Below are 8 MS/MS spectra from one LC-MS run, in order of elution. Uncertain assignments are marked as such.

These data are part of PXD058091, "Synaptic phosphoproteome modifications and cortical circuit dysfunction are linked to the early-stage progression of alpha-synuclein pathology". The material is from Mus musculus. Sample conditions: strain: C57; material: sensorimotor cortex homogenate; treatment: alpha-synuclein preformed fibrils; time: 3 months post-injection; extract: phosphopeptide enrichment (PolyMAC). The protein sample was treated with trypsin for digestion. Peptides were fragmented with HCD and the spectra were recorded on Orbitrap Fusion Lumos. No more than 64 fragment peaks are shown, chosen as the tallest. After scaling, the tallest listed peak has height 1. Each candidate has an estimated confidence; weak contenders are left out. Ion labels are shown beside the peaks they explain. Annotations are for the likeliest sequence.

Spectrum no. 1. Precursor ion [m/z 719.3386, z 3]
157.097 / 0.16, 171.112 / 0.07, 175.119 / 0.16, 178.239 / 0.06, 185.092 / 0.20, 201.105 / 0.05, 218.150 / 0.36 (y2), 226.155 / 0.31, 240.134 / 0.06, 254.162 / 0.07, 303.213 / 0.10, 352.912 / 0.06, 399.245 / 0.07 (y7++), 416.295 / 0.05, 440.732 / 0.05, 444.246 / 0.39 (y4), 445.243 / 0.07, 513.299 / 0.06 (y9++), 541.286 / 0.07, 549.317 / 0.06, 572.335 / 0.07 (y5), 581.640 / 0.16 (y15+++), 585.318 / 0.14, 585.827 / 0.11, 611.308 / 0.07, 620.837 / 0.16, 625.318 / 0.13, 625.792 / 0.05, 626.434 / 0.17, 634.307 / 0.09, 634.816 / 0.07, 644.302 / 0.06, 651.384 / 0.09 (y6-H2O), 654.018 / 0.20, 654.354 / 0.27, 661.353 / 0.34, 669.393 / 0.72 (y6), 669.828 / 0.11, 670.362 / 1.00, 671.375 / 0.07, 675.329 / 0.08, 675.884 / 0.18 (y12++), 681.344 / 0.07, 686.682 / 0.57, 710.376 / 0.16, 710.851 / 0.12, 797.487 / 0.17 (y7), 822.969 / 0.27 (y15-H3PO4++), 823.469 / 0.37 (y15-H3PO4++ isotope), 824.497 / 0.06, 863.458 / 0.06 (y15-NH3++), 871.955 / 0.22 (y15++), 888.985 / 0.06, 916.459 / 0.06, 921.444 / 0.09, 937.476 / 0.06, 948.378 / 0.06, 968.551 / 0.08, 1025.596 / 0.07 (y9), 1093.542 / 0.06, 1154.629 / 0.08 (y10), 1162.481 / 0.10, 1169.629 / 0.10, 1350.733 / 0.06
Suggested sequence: S[+79.9663]PM[+15.9949]PKS[+79.9663]PVEEVKPKPEAK at M+2
Estimated confidence: confident
Modified residues: phosphorylation on S1, oxidation on M3 and phosphorylation on S6; Monoisotopic mass: 2152.9881 Da; Species: Mus musculus

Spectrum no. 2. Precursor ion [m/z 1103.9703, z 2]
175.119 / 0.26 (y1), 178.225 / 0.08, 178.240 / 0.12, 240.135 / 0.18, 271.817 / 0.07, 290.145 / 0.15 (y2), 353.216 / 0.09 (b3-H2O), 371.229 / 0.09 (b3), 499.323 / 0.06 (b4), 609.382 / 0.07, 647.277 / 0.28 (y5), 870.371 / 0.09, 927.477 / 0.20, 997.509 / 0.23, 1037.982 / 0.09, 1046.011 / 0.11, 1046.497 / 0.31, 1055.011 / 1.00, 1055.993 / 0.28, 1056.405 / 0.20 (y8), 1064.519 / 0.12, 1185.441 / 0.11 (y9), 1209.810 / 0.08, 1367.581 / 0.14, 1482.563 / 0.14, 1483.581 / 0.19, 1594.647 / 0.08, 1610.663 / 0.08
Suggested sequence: KLEKQN[+0.9840]S[+79.9663]LEYMDQNDDR
Estimated confidence: likely
Next best: KLEKQ[+0.9840]NS[+79.9663]LEYMDQNDDR [unlikely]
Species: Mus musculus

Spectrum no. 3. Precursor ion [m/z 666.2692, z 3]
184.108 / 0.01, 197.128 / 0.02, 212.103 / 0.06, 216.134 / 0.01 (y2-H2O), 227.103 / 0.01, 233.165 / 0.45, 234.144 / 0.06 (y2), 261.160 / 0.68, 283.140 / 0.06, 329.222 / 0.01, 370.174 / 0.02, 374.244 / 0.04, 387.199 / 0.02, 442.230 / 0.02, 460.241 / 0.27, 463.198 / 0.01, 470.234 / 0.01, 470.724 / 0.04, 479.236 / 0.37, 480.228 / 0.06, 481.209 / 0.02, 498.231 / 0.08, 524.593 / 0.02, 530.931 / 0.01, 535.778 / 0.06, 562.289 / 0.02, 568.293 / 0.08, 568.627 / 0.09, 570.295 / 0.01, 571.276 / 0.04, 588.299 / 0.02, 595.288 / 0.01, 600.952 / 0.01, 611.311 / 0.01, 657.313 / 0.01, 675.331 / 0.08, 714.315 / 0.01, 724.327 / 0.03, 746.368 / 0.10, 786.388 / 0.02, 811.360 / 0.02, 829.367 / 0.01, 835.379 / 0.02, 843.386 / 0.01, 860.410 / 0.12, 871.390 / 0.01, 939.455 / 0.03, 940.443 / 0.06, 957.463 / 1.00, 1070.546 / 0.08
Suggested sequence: GQMKPSVESYS[+79.9663]EDDESK at M+1
Estimated confidence: unlikely
Next best: GQMKPSVES[+79.9663]YSEDDESK at M+1 [unlikely]; GQMKPSVESY[+79.9663]SEDDESK at M+1 [unlikely]

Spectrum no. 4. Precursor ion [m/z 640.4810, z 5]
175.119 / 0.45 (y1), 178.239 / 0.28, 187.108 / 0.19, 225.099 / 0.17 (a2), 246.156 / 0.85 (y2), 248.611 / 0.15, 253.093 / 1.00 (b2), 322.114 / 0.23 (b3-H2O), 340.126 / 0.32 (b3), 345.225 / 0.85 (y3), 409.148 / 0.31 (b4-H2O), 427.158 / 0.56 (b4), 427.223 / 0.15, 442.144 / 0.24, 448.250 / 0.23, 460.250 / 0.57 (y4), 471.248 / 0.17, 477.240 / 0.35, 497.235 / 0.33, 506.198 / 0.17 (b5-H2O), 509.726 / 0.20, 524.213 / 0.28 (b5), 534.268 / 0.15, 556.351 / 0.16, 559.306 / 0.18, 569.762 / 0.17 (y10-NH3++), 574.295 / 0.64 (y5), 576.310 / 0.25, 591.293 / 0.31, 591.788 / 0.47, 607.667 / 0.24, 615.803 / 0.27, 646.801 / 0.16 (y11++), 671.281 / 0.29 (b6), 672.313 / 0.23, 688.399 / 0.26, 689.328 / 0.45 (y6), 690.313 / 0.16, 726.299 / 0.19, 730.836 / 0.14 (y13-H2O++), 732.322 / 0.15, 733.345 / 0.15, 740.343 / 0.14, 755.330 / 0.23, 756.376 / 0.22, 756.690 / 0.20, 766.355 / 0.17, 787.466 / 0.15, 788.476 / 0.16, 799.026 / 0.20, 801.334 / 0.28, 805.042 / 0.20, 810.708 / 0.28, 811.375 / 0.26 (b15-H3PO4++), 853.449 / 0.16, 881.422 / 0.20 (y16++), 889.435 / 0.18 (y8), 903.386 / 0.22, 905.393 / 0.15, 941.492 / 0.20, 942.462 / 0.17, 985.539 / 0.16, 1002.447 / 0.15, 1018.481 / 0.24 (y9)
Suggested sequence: DHSSPFYS[+79.9663]PSHNGLLADHHESLDNDVAR at M+1
Estimated confidence: probable
Next best: DHSSPFYSPS[+79.9663]HNGLLADHHESLDNDVAR at M+1 [unlikely]
Modified residues: phosphorylation on S8; Monoisotopic mass: 3196.3636 Da; Species: Mus musculus

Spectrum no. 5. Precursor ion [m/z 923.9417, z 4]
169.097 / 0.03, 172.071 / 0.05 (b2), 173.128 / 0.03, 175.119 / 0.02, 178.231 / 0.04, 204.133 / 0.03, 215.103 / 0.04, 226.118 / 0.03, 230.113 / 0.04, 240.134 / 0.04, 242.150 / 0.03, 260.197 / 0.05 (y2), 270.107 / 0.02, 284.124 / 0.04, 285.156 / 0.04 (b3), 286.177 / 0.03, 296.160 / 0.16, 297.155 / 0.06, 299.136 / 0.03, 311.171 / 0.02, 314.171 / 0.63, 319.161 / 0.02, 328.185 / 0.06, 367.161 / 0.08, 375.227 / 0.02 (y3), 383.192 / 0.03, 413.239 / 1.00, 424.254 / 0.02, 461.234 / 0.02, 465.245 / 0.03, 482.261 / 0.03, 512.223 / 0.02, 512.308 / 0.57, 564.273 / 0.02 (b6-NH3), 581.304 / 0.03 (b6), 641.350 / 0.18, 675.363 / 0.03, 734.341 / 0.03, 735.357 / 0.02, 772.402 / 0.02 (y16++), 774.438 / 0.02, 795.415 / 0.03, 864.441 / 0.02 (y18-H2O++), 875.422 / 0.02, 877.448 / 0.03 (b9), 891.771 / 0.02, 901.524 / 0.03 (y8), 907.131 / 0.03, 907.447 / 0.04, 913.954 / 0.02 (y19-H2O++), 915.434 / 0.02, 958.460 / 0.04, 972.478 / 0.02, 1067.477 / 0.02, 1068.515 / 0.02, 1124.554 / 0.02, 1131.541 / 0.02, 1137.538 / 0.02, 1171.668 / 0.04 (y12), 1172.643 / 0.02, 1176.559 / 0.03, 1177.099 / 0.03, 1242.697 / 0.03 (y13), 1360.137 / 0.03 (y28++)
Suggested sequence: GNLQPAPAQPPGDPAAQAS[+79.9663]VSN[+0.9840]GEDAGGGVGKELVDLK
Estimated confidence: likely
Next best: GNLQPAPAQPPGDPAAQAS[+79.9663]VSNGEDAGGGVGKELVDLK at M+1 [unlikely]; GNLQPAPAQPPGDPAAQASVS[+79.9663]NGEDAGGGVGKELVDLK at M+1 [unlikely]
Species: Mus musculus

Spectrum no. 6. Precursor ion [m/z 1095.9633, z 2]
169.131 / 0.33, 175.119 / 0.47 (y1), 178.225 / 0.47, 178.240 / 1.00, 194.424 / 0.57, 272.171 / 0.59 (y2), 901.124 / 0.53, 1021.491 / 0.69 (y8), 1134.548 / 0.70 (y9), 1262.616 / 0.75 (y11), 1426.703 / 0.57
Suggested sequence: YS[+79.9663]FDGDYGALFQSHSYPR at M+1
Estimated confidence: unlikely
Next best: YSFDGDY[+79.9663]GALFQSHSYPR at M+1 [unlikely]

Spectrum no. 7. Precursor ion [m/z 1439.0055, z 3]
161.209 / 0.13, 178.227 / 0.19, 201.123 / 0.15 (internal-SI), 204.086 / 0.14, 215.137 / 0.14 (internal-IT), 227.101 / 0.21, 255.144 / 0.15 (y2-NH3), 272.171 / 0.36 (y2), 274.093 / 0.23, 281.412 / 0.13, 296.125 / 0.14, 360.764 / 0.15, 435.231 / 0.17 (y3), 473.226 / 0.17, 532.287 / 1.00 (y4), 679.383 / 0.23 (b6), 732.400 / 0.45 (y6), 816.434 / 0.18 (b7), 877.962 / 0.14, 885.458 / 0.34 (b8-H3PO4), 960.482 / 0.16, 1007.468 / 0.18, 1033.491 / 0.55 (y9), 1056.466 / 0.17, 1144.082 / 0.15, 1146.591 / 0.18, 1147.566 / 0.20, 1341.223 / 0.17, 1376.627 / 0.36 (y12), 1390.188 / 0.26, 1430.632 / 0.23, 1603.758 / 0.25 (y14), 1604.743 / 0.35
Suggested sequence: DSILHLHS[+79.9663]PTQVDSGITDNGGGTLDVNIDDIGEDTVPYPR at M+2
Estimated confidence: likely
Next best: DSILHLHSPTQVDS[+79.9663]GITDNGGGTLDVNIDDIGEDTVPYPR at M+2 [unlikely]; DSILHLHSPT[+79.9663]QVDSGITDNGGGTLDVNIDDIGEDTVPYPR at M+2 [unlikely]

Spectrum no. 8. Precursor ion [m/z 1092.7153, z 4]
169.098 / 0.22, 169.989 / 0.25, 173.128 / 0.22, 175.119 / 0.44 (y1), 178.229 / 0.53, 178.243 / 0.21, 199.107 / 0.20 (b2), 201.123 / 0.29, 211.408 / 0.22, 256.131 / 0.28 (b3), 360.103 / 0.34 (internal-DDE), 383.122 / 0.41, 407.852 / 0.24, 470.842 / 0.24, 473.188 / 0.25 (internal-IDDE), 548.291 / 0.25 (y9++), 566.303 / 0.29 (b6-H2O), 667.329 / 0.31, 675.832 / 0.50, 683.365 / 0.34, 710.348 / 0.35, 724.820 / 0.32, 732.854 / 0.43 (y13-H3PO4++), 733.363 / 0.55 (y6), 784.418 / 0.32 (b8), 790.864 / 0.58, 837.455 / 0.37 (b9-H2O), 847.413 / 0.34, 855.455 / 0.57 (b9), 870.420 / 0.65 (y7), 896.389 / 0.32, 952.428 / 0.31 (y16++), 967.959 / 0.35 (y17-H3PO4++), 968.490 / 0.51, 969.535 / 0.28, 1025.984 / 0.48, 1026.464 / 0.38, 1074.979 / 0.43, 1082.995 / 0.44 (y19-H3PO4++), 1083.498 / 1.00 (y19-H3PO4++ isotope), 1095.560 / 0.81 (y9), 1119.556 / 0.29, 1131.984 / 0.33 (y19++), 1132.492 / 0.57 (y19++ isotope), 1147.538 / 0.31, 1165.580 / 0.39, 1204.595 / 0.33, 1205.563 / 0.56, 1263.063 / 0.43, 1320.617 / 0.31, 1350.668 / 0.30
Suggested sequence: TPGLSQSLALS[+79.9663]S[+79.9663]DESLDMIDDEILDDGQS[+79.9663]PKHTQSQNR
Estimated confidence: possible
Next best: TPGLSQSLALSS[+79.9663]DES[+79.9663]LDMIDDEILDDGQS[+79.9663]PKHTQSQNR [unlikely]; TPGLSQSLALS[+79.9663]SDES[+79.9663]LDMIDDEILDDGQS[+79.9663]PKHTQSQNR [unlikely]
Species: Mus musculus